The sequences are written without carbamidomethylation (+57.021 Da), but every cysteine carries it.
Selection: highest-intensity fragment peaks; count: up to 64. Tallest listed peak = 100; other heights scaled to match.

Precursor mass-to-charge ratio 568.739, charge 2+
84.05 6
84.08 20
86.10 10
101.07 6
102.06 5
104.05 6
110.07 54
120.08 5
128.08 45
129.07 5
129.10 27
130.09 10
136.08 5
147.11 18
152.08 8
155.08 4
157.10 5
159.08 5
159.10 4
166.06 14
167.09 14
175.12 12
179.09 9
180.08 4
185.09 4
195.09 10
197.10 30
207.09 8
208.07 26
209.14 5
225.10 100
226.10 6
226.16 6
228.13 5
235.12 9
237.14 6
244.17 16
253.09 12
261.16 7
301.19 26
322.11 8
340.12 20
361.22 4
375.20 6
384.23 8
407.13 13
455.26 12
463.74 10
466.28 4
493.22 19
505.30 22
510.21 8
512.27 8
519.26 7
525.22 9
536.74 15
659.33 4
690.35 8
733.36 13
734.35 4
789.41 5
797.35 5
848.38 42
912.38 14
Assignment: SHDYDAM[Oxidation]GPK
Estimated confidence: 0.99
Lower-ranked matches: none close
Modified residues: oxidation on M7
Chemical formula: C47H69N13O18S
Theoretical neutral mass: 1135.4604 Da
Bond coverage: 7 of 9
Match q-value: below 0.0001
Protein match: RuvB-like 2 (ruvb-2, Q9GZH2)
Residues: 208-217
Protein's organism: Caenorhabditis elegans
Neutral mass: 1135.463 Da
Residues whose order the peaks leave open: Y4-D5, A6-M7
Peaks accounted for:
y1+	147.11
y2+	244.17
y3+	301.19
y5+	519.26
y7+	797.35
y8+	912.38
y9++	525.22
b2+	225.10
b3+	340.12
y1-H2O+	129.10
y1-NH3+	130.09
y2-H2O+	226.16
y4-CH4SO+	384.23
y5-CH4SO+	455.26
y7-CH4SO+	733.36
y8-CH4SO+	848.38
y9-CH4SO++	493.22
b2-H2O+	207.09
b3-H2O+	322.11
a2+	197.10
precursor-CH4SO++	536.74
Imm-K-NH3	84.08
Imm-M	104.05
Imm-H	110.07
Imm-Y	136.08

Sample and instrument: Organisms in this study: Caenorhabditis elegans and Homo sapiens. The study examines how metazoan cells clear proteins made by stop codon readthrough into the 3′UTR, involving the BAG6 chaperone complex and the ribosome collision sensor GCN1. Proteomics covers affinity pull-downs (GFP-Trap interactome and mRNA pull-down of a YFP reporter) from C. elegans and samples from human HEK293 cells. Protease used: trypsin. Acquisition details: instrument Q Exactive HF, fragmentation HCD.